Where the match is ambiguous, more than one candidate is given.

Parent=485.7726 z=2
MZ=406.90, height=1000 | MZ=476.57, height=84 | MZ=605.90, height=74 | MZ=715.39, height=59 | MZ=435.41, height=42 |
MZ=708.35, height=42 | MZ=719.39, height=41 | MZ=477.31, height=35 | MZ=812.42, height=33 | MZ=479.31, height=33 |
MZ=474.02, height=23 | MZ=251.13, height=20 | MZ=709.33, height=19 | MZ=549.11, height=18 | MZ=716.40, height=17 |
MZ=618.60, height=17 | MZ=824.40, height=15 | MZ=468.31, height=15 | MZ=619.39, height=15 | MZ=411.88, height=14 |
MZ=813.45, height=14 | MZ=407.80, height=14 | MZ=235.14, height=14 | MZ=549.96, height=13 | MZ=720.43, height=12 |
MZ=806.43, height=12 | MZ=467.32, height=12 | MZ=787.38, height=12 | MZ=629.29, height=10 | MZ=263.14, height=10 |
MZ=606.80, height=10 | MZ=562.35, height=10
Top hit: TGPPC[Propionamide]IALK - moderate
Observed mass: 969.531 Da
Assigned peaks: y6 = 715.39; y7 +P = 812.42; y7^2+ = 406.90; y8^2+ +G = 435.41; p-H2O^2+ = 476.57; y6 isotope = 716.40; y7 isotope = 813.45

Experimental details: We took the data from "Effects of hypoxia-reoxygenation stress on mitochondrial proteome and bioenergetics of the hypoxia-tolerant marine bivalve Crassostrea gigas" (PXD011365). The sample material stems from Magallana gigas. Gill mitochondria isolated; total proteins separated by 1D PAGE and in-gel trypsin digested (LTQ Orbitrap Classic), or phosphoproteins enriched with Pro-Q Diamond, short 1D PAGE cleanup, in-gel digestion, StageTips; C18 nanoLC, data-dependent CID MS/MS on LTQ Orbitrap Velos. The sample: material: gill mitochondria; extract: phosphoprotein-enriched mitochondrial proteins. Protease for the digest: trypsin. The method of fragmentation was CID. Fragment tolerance: 0.5 m/z.